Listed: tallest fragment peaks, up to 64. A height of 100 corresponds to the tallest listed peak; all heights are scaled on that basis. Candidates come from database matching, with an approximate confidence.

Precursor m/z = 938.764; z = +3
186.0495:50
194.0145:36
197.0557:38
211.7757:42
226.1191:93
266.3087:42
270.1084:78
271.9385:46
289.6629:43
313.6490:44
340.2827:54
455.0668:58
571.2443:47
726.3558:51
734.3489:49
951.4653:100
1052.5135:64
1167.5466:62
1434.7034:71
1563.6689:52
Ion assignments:
internal PDG 270.1084
b5 571.2443
y6 726.3558
y8 951.4653
y9 1052.5135
y10 1167.5466
y13 1434.7034
Interpretation: NEQQAPSPQPDGMPAVDTPQGNNFFK, probability 0.60; else anything else, probability 0.40
Measured neutral mass: 2813.270 Da

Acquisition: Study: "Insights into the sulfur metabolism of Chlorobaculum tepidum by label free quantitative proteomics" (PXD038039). The sample was obtained from Chlorobaculum tepidum TLS. Recorded for this sample: material: extracellular sulfur globules; time: 40 hours post incubation. Protein cleavage by trypsin. The fragmentation method was HCD.